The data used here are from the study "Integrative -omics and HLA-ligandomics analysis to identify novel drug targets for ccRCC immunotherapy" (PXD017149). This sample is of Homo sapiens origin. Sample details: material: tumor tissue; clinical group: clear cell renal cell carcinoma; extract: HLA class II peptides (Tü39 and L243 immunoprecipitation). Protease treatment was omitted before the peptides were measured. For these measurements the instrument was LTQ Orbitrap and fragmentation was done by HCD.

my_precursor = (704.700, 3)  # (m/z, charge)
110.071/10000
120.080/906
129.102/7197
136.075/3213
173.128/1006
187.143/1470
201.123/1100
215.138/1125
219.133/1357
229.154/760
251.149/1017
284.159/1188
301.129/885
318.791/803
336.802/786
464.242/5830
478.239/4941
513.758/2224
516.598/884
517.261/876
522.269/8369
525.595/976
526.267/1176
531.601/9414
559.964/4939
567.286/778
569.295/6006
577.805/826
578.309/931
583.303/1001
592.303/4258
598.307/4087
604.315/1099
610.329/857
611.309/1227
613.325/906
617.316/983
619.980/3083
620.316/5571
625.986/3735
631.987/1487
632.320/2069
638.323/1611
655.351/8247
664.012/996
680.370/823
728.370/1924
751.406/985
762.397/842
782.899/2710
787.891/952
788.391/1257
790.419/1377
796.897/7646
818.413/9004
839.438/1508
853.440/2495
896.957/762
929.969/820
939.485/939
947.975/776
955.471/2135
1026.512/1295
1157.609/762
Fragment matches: 219.13: y2+, 1157.61: y11+, 655.35: b7+, 818.41: b8+, 955.47: b9+, 478.24: b9++, 1026.51: b10+, 513.76: b10++, 577.81: b11++, 613.33: b12++, 728.37: b14++, 796.90: b15++, 853.44: b16++, 896.96: b17++, 201.12: y2-H2O+, 638.32: b7-NH3+, 569.30: b11-NH3++, 604.32: b12-H2O++, 787.89: b15-H2O++, 788.39: b15-NH3++, 790.42: a8+, 187.14: int TL-CO, 215.14: int TL, 251.15: int HL, 301.13: int YH, 110.07: Imm-H, 136.08: Imm-Y, 578.31: b11++ 13C
Assignment: GGARLAEYHAKATEHLSTLS
Confidence in the match: 99%
Other possibilities: none close
Chemical formula: C91H146N28O30
Monoisotopic mass: 2111.0760 Da
Matched intensity: 47%
Bonds covered: 11 of 19
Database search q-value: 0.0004
Source protein: Apolipoprotein A-I (APOA1, P02647)
Species: Homo sapiens